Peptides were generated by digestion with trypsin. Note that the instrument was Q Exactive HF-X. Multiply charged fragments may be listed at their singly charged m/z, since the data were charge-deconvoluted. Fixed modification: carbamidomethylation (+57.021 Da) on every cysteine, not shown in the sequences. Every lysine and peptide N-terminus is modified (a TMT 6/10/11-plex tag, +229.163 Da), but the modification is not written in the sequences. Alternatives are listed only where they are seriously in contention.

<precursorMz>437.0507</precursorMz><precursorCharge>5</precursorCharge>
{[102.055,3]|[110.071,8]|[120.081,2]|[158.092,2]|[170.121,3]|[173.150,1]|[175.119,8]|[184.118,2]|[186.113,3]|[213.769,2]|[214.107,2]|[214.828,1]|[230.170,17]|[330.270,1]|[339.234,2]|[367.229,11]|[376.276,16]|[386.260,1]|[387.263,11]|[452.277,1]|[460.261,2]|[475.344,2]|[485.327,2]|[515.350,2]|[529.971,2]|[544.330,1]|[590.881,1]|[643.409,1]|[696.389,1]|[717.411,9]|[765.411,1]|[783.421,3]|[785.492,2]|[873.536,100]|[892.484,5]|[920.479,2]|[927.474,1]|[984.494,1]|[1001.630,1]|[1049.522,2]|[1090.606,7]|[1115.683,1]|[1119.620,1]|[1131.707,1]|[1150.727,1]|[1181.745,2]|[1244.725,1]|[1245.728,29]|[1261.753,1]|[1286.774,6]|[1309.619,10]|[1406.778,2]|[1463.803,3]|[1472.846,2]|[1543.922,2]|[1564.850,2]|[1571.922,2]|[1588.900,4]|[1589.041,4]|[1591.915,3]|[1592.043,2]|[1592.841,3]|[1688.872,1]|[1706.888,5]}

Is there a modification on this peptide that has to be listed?
No.

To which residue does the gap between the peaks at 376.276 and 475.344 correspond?
The two peaks differ by 99.068; this matches valine (V), residue mass 99.068.

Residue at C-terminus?
K, that is, lysine.

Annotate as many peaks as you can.
376.276 y1, 475.344 y2, 1261.753 y7, 367.229 b1, 184.118 b1(2+), 696.389 b4, 783.421 b5, 920.479 b6, 1049.522 b7, 1406.778 b8, 1463.803 b9, 1592.841 b10, 1706.888 b11, 1115.683 y6-NH3, 1244.725 y7-NH3, 765.411 b5-H2O, 1688.872 b11-H2O, 339.234 a1, 892.484 a6, 1564.850 a10, 544.330 internal-EKG, 102.055 E immonium, 110.071 H immonium, 230.170 whole tag

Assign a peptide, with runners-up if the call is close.
HISESHEKGENVK (0.99)

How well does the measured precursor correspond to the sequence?
With a calculated m/z of 437.0504, the error comes to +0.6 ppm.